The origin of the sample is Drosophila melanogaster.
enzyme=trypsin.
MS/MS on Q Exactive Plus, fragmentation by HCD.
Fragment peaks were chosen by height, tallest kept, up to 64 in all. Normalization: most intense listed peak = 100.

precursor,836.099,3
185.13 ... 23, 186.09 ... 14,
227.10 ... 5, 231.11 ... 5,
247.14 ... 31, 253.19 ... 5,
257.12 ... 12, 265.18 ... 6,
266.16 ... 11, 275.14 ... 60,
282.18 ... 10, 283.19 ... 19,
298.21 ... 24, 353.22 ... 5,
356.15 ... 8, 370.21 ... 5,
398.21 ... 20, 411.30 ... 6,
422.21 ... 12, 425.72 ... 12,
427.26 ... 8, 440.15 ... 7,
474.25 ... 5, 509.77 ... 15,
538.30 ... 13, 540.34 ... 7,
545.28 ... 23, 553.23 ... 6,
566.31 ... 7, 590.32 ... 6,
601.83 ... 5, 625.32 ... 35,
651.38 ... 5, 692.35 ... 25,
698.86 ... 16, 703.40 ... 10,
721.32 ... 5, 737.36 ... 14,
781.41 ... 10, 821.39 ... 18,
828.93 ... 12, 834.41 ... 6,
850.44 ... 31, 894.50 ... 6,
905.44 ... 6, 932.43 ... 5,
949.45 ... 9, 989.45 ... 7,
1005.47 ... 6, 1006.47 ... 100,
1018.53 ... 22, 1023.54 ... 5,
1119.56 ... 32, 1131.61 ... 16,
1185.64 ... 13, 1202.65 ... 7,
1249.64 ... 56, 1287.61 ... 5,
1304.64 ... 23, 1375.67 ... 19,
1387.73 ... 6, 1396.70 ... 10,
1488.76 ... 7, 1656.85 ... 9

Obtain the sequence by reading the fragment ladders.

Precursor neutral mass is 2505.275 Da (m/z 836.099, charge state 3+).

y ladder, starting at 19.018 for water plus a proton, read from the C-terminus:
y 283.19: +264.17 = a gap of unknown composition
y 398.21: +115.02 = D
y 545.28: +147.07 = F
y 692.35: +147.07 = F
y 821.39: +129.04 = E
y 949.45: +128.06 = Q
y 1006.47: +57.02 = G
y 1119.56: +113.09 = L/I
y 1304.64: +185.08 = a gap consistent with A + N, or G + Q
y 1375.67: +71.03 = A
y 1488.76: +113.09 = L/I
y 1656.85: +168.09 = a gap consistent with A + P
Intact peptide (MH+) less the final y ion: 849.43 = a gap of unknown composition

b series, read from the N-terminus, starting from a proton (1.007):
b2 185.13: +184.12 = a gap consistent with A + L/I
b3 298.21: +113.08 = L/I
b4 411.30: +113.09 = L/I
b5 540.34: +129.04 = E
b6 703.40: +163.06 = Y
b7 850.44: +147.04 = M(+15.99)
b9 1018.53: +168.09 = a gap consistent with A + P
b10 1131.61: +113.08 = L/I
b11 1202.65: +71.04 = A
b13 1387.73: +185.08 = a gap consistent with A + N, or G + Q

Sequence with mass gaps: {184.12}LLEYM(+15.99){168.09}LA{185.08}LGQEFFD{264.17}. Each L may be isoleucine.

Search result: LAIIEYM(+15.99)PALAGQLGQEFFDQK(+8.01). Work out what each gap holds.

184.12 = LA (calculated 184.121)
168.09 = PA (calculated 168.090)
185.08 = GQ (calculated 185.080)
264.17 = QK(+8.01) (calculated 264.168)
Calculated mass 2505.270 Da; observed 2505.275 Da.

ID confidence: 0.99
Labelled peaks:
m/z 283.19: y2
m/z 398.21: y3
m/z 545.28: y4
m/z 692.35: y5
m/z 821.39: y6
m/z 949.45: y7
m/z 1006.47: y8
m/z 1119.56: y9
m/z 1304.64: y11
m/z 1375.67: y12
m/z 1488.76: y13
m/z 1656.85: y15
m/z 828.93: y15^2
m/z 185.13: b2
m/z 298.21: b3
m/z 411.30: b4
m/z 540.34: b5
m/z 703.40: b6
m/z 850.44: b7
m/z 1018.53: b9
m/z 1131.61: b10
m/z 1202.65: b11
m/z 1387.73: b13
m/z 265.18: y2-18
m/z 266.16: y2-17
m/z 932.43: y7-17
m/z 989.45: y8-17
m/z 1287.61: y11-17
m/z 186.09: internal-GQ
m/z 257.12: internal-AGQ
m/z 282.18: internal-PAL
m/z 353.22: internal-PALA
m/z 370.21: internal-LAGQ
m/z 427.26: internal-AIIE
m/z 440.15: internal-EYM(+15.99)
m/z 538.30: internal-PALAGQ
m/z 553.23: internal-IEYM(+15.99)